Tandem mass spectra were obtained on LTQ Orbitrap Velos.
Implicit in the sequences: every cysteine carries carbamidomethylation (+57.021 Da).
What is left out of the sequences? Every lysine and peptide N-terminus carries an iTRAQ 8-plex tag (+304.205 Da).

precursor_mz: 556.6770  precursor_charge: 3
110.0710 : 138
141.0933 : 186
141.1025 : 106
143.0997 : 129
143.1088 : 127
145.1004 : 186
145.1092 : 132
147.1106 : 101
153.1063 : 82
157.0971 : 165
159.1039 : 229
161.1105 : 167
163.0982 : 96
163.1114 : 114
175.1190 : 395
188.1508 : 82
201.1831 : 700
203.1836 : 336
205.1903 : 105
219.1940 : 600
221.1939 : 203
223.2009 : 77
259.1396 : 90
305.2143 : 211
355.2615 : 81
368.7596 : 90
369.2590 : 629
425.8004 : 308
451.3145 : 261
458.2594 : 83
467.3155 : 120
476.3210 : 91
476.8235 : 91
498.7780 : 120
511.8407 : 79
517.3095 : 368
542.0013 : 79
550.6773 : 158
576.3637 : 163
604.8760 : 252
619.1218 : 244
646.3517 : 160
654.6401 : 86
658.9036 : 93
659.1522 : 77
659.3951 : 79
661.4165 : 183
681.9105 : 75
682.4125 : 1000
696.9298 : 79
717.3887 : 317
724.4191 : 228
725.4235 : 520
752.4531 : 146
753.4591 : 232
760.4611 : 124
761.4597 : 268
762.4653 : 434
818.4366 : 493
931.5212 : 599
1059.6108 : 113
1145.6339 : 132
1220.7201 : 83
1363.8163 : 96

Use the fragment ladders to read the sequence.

Taking the precursor at m/z 556.6770 with its charge of 3+, we get a neutral mass of 1667.009 Da.

y ladder as read from the C-terminus, with water plus a proton (19.018) as the base:
y1 175.1190: +156.1012 = R
y? 517.3095: +342.1905 = a gap, perhaps R + W
y? 646.3517: +129.0422 = E
y? 717.3887: +71.0370 = A
y? 818.4366: +101.0479 = T
y? 931.5212: +113.0846 = L/I
Whole peptide (MH+) minus the last y ion: 736.50 = K(+304.21) with the terminal +304.21

The steps fix KLTAE<gap 342.1905>R, where a mass stands for residues that they leave open. Mass does not tell L from I, so L stands for either.

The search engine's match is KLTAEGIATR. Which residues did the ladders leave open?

Gap 342.1905 -> GIAT (342.190)
Whole peptide: calculated 1667.019 Da, measured 1667.009.

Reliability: 99%
Peak annotations:
mz,ion
175.1190,y1
259.1396,y2-NH3
305.2143,tag ion
369.2590,b1(2+)
425.8004,b2(2+)
467.3155,b3-H2O(2+)
476.3210,b3(2+)
476.8235,b3(2+)+i
511.8407,b4(2+)
517.3095,y5
550.6773,precursor-H2O(3+)
576.3637,b5(2+)
604.8760,b6(2+)
646.3517,y6
661.4165,b7(2+)
696.9298,b8(2+)
717.3887,y7
818.4366,y8
931.5212,y9